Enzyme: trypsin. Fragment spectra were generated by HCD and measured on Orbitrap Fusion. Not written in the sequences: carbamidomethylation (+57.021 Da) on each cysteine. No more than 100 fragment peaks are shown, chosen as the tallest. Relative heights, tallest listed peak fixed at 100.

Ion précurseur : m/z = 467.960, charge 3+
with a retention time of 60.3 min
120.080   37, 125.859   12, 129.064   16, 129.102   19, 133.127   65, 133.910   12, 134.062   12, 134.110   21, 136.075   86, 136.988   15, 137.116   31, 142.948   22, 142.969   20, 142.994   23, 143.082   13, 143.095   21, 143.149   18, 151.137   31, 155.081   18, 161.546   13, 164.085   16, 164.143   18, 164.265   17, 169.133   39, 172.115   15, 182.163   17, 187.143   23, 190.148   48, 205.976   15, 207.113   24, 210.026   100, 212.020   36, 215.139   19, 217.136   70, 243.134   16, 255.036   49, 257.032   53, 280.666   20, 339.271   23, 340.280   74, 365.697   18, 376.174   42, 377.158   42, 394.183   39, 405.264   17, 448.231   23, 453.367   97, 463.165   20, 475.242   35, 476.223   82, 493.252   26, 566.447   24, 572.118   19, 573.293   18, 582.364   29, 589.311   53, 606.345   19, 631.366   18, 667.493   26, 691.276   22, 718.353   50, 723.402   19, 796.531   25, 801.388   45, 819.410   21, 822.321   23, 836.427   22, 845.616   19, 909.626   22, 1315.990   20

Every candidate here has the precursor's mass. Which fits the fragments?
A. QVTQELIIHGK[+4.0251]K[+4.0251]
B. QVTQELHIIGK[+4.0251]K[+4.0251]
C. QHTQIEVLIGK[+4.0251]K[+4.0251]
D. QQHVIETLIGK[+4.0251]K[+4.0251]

QQHVIETLIGK[+4.0251]K[+4.0251], candidate D. Per candidate, the matched b and y ions number 2 for A, 5 for B, 5 for C and 11 for D.

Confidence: 0.99
Fragment assignments: 151.14 = y1, 340.28 = y3, 453.37 = y4, 566.45 = y5, 667.49 = y6, 796.53 = y7, 909.63 = y8, 394.18 = b3, 493.25 = b4, 606.35 = b5, 836.43 = b7, 133.13 = y1-H2O, 134.11 = y1-NH3, 376.17 = b3-H2O, 377.16 = b3-NH3, 475.24 = b4-H2O, 476.22 = b4-NH3, 589.31 = b5-NH3, 718.35 = b6-NH3, 819.41 = b7-NH3